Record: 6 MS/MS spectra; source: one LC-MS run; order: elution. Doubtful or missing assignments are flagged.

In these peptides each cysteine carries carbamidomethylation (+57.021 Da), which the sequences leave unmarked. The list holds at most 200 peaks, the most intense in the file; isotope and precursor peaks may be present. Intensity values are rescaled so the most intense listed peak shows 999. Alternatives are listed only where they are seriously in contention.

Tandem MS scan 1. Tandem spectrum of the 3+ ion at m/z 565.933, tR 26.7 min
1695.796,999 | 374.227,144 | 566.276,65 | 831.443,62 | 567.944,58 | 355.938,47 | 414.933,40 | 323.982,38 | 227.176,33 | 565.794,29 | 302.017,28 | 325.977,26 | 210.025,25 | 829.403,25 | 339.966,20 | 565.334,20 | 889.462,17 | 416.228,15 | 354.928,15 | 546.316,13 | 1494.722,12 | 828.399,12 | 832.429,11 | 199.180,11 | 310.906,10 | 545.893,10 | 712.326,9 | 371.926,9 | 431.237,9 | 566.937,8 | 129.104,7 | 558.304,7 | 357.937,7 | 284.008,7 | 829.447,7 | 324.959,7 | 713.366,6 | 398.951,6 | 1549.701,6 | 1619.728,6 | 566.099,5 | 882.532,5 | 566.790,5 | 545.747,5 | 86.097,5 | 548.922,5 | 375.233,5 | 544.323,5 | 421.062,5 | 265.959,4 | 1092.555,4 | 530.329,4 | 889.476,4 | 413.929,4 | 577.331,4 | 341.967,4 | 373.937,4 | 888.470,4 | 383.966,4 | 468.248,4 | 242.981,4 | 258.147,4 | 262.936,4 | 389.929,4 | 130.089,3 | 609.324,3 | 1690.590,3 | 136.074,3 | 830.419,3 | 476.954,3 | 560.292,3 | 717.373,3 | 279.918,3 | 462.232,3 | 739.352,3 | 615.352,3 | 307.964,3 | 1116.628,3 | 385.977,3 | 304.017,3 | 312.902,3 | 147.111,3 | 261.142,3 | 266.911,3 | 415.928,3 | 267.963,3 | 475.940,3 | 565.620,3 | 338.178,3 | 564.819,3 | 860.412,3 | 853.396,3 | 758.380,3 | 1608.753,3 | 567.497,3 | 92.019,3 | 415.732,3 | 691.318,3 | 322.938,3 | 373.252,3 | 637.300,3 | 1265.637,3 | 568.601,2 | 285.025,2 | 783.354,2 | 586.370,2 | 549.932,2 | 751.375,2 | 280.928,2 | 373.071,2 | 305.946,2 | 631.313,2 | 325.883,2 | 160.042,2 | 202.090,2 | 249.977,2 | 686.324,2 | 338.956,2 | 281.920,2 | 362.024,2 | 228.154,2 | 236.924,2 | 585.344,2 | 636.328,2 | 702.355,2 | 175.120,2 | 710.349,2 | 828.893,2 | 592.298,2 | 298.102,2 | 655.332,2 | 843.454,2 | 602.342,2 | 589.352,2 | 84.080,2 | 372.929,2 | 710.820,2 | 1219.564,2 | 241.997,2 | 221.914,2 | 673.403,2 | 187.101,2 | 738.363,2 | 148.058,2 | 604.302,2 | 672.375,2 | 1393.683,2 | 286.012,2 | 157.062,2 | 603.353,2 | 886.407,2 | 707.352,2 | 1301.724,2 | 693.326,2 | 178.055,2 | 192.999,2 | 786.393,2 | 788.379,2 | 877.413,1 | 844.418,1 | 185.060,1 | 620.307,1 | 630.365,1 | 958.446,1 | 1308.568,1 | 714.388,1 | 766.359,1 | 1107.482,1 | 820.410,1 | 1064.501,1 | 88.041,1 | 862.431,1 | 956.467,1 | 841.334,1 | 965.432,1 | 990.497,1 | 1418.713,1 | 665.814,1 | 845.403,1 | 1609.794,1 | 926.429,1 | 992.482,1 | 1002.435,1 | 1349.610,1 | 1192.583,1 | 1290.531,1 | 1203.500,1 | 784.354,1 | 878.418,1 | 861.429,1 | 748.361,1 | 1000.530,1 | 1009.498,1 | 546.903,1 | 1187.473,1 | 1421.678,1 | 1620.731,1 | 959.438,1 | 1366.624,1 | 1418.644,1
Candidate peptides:
#1 SNNDQKRDEGYIEK (60%)
#2 none of these (40%)
Fragment matches: prec (1695.796) | y12 (1494.722) | b13 (1549.701) | L/I immonium (86.097) | y2-H2O (258.147) | y1-NH3 (130.089) | y5 (609.324) | Y immonium (136.074) | y9-H2O 2+ (560.292) | y12-NH3 2+ (739.352) | y1 (147.111) | y7 (853.396) | y13 (1608.753) | y10 (1265.637) | y5-NH3 (592.298) | K-NH3 immonium (84.080) | b12 2+ (710.820) | y6 (738.363) | b8 (958.446) | D immonium (88.041) | y8-NH3 (992.482) | b11-NH3 (1290.531) | y8 (1009.498)

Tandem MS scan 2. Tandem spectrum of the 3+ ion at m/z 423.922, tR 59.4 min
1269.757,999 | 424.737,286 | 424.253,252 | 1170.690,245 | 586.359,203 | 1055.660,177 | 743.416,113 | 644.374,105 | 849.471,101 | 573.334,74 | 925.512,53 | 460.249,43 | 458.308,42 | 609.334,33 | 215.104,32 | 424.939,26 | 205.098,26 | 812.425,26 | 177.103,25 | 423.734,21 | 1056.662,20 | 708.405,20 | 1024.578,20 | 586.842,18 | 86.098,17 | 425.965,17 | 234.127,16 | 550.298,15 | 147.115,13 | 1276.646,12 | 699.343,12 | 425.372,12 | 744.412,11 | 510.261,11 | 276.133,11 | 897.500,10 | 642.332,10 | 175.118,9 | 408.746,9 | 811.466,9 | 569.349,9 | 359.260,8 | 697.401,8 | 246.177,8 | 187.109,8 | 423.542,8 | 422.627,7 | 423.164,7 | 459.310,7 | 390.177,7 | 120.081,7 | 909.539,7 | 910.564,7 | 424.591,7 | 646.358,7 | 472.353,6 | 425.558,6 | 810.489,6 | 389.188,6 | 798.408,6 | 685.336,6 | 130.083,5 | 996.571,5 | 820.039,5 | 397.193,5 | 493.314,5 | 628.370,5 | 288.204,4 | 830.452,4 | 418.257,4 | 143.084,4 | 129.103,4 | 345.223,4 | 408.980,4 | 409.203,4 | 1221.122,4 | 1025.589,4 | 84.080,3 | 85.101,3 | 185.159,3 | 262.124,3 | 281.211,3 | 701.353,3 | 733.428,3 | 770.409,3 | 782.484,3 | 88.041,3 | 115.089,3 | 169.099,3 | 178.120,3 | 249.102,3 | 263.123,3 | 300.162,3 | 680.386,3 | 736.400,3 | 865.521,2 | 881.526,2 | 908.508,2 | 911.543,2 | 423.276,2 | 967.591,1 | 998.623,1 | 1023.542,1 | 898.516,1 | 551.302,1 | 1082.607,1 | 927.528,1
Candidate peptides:
#1 VDAERNLLLVK (90%)
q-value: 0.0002 | Source protein: Large ribosomal subunit protein uL3 (rplC, Q3K5Y8)
Fragment matches: prec (1269.757) | y10 (1170.690) | y9 (1055.660) | b2 (215.104) | y9 13C (1056.662) | b9 (1024.578) | L/I immonium (86.098) | y1 (147.115) | y3 (359.260) | a2 (187.109) | y4 (472.353) | b7 (798.408) | b6 (685.336) | prec-NH3 3+ (418.257) | y1-H2O (129.103) | b9 13C (1025.589) | K-NH3 immonium (84.080) | y8-NH3 (967.591)

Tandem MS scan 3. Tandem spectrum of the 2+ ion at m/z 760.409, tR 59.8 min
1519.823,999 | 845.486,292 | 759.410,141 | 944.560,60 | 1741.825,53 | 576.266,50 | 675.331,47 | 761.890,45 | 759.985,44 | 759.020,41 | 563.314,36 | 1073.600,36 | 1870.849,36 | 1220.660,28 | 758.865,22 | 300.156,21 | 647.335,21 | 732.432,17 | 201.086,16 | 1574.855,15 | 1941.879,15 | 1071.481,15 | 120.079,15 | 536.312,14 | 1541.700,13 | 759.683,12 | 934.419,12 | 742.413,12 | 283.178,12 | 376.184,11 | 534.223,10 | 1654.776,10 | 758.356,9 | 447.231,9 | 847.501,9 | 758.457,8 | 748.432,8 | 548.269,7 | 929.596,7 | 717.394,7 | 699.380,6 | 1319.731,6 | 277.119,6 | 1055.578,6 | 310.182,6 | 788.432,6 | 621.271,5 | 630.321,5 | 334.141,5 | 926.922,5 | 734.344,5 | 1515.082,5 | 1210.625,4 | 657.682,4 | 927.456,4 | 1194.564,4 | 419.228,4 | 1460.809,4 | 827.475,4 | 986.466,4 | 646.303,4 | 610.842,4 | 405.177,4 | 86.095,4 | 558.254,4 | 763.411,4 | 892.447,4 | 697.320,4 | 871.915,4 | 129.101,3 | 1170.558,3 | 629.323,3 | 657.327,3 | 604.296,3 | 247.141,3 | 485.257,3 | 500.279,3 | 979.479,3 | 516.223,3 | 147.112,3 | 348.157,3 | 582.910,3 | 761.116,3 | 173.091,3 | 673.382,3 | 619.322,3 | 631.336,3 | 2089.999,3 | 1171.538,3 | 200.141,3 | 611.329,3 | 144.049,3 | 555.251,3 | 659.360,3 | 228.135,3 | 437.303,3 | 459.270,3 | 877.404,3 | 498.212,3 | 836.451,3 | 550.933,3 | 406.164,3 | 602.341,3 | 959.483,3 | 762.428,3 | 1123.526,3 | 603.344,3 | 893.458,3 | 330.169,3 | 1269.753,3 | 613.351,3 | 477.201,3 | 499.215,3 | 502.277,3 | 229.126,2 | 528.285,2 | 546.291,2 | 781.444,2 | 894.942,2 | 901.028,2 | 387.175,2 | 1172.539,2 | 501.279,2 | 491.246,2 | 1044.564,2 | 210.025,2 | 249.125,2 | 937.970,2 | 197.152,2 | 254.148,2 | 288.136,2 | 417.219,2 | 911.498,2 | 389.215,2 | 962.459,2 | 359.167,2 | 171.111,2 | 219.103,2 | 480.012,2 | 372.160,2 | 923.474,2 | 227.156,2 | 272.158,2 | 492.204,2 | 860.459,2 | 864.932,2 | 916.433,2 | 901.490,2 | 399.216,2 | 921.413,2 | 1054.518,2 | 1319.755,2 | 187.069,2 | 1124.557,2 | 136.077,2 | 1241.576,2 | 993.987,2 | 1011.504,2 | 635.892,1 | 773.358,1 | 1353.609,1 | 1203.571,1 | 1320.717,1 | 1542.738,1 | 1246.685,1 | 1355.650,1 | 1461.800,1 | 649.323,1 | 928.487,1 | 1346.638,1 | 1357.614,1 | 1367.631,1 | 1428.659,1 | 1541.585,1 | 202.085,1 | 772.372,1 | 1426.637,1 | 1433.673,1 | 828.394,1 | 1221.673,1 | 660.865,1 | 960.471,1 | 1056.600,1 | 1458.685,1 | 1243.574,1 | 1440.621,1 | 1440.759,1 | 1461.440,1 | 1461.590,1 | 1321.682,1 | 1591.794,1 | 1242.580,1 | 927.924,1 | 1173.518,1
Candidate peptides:
#1 AEVFEVPGKPGVYK (90%)
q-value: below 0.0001
Fragment matches: y8 (845.486) | y9 (944.560) | b5 (576.266) | b6 (675.331) | y5 (563.314) | y10 (1073.600) | y11 (1220.660) | b3 (300.156) | a6 (647.335) | b2 (201.086) | F immonium (120.079) | internal-PGK (283.178) | internal-EVF (376.184) | b4 (447.231) | y7 (748.432) | a5 (548.269) | y12 (1319.731) | y10-H2O (1055.578) | b12 (1210.625) | a4 (419.228) | y11 2+ (610.842) | b5-H2O (558.254) | y1-H2O (129.101) | b6-H2O (657.327) | y1 (147.112) | a2 (173.091) | y5-NH3 (546.291) | internal-VPG (254.148) | a3 (272.158) | Y immonium (136.077) | b7 (772.372) | y11 13C (1221.673)

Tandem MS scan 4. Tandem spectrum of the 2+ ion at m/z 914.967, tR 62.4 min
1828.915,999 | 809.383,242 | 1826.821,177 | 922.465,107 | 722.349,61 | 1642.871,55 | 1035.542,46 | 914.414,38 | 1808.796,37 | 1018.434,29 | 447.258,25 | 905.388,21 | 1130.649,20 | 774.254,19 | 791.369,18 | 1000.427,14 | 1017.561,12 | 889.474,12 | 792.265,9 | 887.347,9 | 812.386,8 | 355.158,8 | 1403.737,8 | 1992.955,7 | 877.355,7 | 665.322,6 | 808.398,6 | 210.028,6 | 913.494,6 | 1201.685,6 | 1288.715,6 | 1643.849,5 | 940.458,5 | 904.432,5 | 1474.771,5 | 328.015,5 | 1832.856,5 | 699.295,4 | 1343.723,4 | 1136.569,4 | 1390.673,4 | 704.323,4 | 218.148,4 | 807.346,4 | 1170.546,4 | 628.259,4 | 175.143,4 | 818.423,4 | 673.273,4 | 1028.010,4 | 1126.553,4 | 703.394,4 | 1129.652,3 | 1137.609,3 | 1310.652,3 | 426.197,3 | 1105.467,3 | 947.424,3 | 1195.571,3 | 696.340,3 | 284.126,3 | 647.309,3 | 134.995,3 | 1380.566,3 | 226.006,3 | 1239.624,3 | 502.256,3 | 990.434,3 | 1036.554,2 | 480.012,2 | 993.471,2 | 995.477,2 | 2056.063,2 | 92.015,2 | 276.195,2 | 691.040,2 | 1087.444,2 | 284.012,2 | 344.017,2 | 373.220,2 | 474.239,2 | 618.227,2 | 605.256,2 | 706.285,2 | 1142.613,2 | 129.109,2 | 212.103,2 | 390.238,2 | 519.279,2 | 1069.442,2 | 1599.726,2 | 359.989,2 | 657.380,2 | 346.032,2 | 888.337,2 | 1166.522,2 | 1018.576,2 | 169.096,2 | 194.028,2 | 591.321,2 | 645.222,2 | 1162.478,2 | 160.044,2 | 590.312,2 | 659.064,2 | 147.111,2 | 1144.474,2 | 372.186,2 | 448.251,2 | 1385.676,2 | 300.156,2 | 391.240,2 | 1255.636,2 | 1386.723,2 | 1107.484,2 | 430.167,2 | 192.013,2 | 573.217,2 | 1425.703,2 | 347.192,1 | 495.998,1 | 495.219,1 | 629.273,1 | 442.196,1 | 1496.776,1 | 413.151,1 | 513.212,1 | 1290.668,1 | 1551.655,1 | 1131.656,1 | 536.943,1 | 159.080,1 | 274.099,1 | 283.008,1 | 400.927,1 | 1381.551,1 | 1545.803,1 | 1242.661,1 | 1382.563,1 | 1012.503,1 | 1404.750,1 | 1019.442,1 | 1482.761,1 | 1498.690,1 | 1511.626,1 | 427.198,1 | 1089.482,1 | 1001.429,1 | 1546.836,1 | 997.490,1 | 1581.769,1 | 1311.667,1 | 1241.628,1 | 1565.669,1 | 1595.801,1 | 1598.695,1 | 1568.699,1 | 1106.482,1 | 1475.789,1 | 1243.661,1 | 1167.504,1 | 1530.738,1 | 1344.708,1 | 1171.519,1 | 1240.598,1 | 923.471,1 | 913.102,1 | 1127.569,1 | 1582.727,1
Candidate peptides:
#1 ADPAADSALKADLAATEAK (60%)
#2 none of these (40%)
Fragment matches: b10-H2O (922.465) | y17 (1642.871) | y11 (1130.649) | y10 (1017.561) | y9 (889.474) | b9 (812.386) | b4 (355.158) | y14 (1403.737) | y12 (1201.685) | y13 (1288.715) | b10 (940.458) | y15 (1474.771) | b8 (699.295) | y2 (218.148) | b7 (628.259) | y8 (818.423) | b12 (1126.553) | y7 (703.394) | b14 (1310.652) | b5 (426.197) | b3 (284.126) | b14-NH3 2+ (647.309) | b13 (1239.624) | y5-NH3 (502.256) | y5 (519.279) | y6 (590.312) | y1 (147.111) | y14-NH3 (1386.723) | y3 (347.192) | y11 13C (1131.656) | y16 (1545.803) | y14 13C (1404.750) | b16 (1482.761) | b5 13C (427.198) | b10-H2O 13C (923.471)

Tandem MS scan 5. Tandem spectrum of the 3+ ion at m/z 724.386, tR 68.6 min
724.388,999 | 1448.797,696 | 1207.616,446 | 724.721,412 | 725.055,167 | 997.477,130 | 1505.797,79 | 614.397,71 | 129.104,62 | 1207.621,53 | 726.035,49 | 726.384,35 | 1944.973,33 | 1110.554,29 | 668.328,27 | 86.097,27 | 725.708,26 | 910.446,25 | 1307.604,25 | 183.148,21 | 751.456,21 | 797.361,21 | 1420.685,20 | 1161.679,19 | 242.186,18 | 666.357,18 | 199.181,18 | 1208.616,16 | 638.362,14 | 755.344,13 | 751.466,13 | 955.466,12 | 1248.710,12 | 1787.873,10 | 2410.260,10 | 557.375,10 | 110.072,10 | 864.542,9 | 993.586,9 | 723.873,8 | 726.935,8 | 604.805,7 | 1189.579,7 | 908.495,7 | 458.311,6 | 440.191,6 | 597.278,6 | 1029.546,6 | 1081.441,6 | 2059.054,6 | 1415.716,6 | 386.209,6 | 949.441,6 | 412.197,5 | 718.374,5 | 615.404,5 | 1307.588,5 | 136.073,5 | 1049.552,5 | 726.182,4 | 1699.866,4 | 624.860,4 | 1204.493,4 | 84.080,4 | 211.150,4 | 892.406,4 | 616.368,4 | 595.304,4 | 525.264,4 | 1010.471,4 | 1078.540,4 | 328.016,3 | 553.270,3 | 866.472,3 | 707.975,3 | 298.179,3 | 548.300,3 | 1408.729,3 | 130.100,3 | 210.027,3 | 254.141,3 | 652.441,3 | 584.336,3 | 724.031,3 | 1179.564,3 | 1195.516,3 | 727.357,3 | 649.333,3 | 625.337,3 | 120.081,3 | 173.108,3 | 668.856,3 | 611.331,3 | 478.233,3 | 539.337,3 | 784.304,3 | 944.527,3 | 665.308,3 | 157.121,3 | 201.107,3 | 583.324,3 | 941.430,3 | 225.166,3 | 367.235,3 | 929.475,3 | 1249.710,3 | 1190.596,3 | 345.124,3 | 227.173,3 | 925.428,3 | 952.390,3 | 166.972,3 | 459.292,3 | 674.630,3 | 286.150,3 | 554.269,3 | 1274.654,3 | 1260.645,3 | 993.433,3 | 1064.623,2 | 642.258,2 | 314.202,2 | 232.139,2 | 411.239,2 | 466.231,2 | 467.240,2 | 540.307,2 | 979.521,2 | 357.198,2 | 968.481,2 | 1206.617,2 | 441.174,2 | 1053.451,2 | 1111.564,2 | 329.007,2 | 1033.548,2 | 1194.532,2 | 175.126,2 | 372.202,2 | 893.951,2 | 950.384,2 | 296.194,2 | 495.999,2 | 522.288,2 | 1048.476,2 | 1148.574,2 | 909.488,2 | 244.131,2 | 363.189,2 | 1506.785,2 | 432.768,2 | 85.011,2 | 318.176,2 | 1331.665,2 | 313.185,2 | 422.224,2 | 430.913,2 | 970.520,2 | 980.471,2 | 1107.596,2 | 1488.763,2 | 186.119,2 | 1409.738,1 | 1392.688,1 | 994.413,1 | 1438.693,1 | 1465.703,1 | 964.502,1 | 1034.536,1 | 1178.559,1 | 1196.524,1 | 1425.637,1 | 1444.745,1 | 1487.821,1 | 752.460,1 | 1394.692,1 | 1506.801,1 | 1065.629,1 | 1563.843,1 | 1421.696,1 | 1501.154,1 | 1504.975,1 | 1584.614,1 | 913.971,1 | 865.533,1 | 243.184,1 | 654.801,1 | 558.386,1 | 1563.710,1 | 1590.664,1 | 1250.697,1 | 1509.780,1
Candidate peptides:
#1 LLSASGHPCSPAELHGVLLGR (90%)
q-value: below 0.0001 | Source protein: Uncharacterized protein (PS683_02121, A0A5E6SA09)
Fragment matches: prec 3+ (724.388) | prec 3+ 13C (724.721) | prec 3+ 13C2 (725.055) | y14 (1505.797) | y6 (614.397) | y19 (1944.973) | L/I immonium (86.097) | b13 (1307.604) | y7 (751.456) | b14 (1420.685) | y11 (1161.679) | b7 (666.357) | a2 (199.181) | a7 (638.362) | y12 (1248.710) | y5 (557.375) | H immonium (110.072) | y8 (864.542) | y9 (993.586) | y4 (458.311) | y20 2+ (1029.546) | prec-H2O 3+ (718.374) | y6 13C (615.404) | y16 (1699.866) | y12 2+ (624.860) | b10 (1010.471) | y13 (1408.729) | b4-H2O (367.235) | y18 2+ (929.475) | y12 13C (1249.710) | b2 (227.173) | y10 (1064.623) | b3 (314.202) | y2 (232.139) | y17 2+ (893.951) | b3-H2O (296.194) | y8 2+ (432.768) | b19 2+ (970.520) | y14-NH3 (1488.763) | y13 13C (1409.738) | a14 (1392.688) | b12 (1178.559) | y7 13C (752.460) | y14 13C (1506.801) | y10 13C (1065.629) | b14 13C (1421.696) | b18 2+ (913.971)

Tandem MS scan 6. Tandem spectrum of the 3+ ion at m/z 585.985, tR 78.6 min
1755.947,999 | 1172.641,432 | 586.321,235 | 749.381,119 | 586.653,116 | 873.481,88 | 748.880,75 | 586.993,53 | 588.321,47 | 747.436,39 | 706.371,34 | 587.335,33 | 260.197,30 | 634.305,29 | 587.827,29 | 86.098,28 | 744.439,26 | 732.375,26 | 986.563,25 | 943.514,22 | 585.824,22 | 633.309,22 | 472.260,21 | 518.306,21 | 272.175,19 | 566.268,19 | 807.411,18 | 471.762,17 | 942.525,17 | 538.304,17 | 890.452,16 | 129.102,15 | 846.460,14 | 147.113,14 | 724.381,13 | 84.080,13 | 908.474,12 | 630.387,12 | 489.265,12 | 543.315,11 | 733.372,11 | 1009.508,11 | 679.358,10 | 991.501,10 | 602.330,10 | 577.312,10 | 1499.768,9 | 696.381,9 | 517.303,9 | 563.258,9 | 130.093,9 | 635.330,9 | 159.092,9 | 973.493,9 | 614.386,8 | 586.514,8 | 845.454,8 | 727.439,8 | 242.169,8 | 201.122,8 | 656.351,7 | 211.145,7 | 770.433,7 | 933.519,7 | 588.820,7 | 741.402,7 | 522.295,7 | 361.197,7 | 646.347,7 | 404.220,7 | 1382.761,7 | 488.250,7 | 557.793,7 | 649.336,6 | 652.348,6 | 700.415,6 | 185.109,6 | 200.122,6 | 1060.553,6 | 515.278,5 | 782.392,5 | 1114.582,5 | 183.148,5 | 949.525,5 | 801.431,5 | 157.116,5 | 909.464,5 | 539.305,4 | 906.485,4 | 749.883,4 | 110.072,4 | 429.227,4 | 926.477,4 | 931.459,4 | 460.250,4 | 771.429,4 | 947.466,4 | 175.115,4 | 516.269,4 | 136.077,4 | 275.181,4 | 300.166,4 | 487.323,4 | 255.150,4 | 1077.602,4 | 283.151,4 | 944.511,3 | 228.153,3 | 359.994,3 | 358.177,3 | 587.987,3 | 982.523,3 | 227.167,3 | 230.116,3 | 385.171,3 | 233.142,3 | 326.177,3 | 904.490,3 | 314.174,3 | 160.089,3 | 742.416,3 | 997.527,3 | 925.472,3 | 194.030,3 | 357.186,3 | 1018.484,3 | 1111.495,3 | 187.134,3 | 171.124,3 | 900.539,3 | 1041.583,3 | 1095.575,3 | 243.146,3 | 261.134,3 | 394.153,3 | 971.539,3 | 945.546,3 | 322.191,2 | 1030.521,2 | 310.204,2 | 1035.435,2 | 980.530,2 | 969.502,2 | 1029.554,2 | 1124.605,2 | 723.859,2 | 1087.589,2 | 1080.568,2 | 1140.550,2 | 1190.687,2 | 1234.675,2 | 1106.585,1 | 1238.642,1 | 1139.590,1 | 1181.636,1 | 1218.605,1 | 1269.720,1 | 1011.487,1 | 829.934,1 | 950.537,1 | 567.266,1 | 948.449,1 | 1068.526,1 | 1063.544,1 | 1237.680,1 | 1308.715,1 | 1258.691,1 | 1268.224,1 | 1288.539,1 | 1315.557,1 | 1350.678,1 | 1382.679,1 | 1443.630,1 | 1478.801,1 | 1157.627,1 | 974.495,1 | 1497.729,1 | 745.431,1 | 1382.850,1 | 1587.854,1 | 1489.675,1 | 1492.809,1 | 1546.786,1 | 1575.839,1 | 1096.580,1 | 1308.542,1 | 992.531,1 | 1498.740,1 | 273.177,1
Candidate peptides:
#1 (-17.03)-QFVAHLQTTPKFDLK (90%)
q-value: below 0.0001
Fragment matches: prec (1755.947) | b13 2+ 13C (749.381) | b13 2+ (748.880) | y6 (747.436) | y2 (260.197) | L/I immonium (86.098) | b5 (566.268) | b7 (807.411) | b8-H2O (890.452) | y1-H2O (129.102) | y1 (147.113) | K-NH3 immonium (84.080) | b8 (908.474) | b9 (1009.508) | b6 (679.358) | b9-H2O (991.501) | y4 (522.295) | y9-NH3 (1060.553) | y8 (949.525) | b13 2+ 13C2 (749.883) | H immonium (110.072) | y9 (1077.602) | b3 (358.177) | y10 (1190.687) | b11 (1234.675) | b5 13C (567.266)

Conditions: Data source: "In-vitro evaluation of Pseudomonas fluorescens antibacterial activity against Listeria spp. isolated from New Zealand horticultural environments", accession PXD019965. The specimen is from Pseudomonas fluorescens. Digestion protease: trypsin. Acquisition instrument: TripleTOF 6600.